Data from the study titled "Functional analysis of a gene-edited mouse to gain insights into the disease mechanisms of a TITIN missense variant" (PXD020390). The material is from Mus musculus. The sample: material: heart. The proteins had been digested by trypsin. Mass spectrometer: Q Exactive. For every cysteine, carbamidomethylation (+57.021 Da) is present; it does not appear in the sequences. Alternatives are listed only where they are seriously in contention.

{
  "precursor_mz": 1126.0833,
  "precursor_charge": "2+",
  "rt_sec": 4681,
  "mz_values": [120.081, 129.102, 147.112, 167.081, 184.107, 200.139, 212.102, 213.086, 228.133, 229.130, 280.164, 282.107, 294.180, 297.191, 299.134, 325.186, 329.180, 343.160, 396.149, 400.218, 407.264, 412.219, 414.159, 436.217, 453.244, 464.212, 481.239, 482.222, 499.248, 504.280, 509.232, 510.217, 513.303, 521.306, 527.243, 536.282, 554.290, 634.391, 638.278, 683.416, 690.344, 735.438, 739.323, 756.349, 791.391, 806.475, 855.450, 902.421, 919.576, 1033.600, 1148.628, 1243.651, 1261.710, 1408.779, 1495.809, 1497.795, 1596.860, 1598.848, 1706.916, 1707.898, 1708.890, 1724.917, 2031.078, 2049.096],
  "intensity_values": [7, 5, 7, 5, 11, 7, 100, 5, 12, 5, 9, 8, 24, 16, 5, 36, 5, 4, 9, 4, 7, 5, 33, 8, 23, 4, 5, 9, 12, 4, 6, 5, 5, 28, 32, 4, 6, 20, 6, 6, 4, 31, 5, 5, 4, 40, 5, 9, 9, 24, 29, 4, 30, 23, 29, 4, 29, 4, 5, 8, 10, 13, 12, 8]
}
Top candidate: DSPNIQTSFLDNIATLNIFK
Posterior probability: 99%
PTMs: none
Chemical formula: C101H159N25O33
Mass error: -0.5 ppm
Matched intensity: 86%
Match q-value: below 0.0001
Protein match: Titin (Ttn, A2ASS6)
Residues: 8987-9006
Observed mass: 2250.152 Da
Order not fixed by the main ion series: D1-S2, P3-N4, N12-I13
Assigned peaks: 147.112 [y1 +K], 294.180 [y2 +F], 407.264 [y3 +I], 521.306 [y4 +N], 634.391 [y5 +L], 735.438 [y6 +T], 806.475 [y7 +A], 1033.600 [y9 +NI], 1148.628 [y10 +D], 1261.710 [y11 +L], 1408.779 [y12 +F], 1495.809 [y13 +S], 1596.860 [y14 +T], 1724.917 [y15 +Q], 2049.096 [y18 +PNI], 414.159 [b4], 527.243 [b5 +I], 756.349 [b7 +QT], 129.102 [y1-H2O], 504.280 [y4-NH3], 1706.916 [y15-H2O], 1707.898 [y15-NH3], 2031.078 [y18-H2O], 282.107 [b3-H2O], 396.149 [b4-H2O], 509.232 [b5-H2O], 510.217 [b5-NH3], 638.278 [b6-NH3], 739.323 [b7-NH3], 499.248 [a5], 184.107 [internal-PN-CO], 200.139 [internal-NI-CO], 212.102 [internal-PN], 228.133 [internal-NI], 299.134 [internal-SPN], 325.186 [internal-PNI], 329.180 [internal-TLN], 343.160 [internal-LDN], 400.218 [internal-NIAT], 412.219 [internal-SPNI], 453.244 [internal-PNIQ], 464.212 [internal-QTSF], 554.290 [internal-PNIQT], 120.081 [Imm-F], 1708.890 [y15-NH3+i]